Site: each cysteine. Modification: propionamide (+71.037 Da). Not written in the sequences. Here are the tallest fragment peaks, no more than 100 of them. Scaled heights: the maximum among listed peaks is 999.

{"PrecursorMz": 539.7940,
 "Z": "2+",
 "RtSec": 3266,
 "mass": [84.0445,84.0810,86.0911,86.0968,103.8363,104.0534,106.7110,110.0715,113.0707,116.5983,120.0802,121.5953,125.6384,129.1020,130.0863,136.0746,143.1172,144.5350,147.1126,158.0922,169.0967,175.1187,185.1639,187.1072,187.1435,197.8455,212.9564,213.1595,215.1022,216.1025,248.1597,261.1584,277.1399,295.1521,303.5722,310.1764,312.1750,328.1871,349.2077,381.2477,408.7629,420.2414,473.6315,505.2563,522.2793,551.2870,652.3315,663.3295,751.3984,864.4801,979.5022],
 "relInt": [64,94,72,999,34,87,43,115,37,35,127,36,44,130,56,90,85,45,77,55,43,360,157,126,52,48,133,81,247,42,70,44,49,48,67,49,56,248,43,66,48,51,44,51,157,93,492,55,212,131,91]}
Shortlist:
1. VDLVTMATTK - high, 99%
Formula: C46H83N11O16S
Theoretical neutral mass: 1077.5740 Da
Matched intensity: 61%
Observed mass: 1077.573 Da
Fragment matches:
m/z 84.0810: imm K-NH3
m/z 86.0968: imm L/I
m/z 104.0534: imm M
m/z 129.1020: y1-H2O
m/z 130.0863: y1-NH3
m/z 147.1126: y1
m/z 185.1639: int. LV-CO
m/z 187.1072: a2
m/z 213.1595: int. LV
m/z 215.1022: b2
m/z 248.1597: y2
m/z 310.1764: b3-H2O
m/z 328.1871: b3
m/z 349.2077: y3
m/z 420.2414: y4
m/z 551.2870: y5
m/z 652.3315: y6
m/z 751.3984: y7
m/z 864.4801: y8
m/z 979.5022: y9

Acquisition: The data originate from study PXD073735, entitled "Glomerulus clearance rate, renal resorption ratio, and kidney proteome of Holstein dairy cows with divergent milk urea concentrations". The material is from Bos taurus. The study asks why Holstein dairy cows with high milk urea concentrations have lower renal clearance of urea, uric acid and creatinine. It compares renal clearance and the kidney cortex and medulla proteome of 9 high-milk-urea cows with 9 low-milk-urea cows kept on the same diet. Sample details: strain: German Holstein; material: kidney cortex and medulla; medium: total mixed ration, 15% crude protein. Digestion enzyme: trypsin. The instrument in this experiment was Q Exactive HF.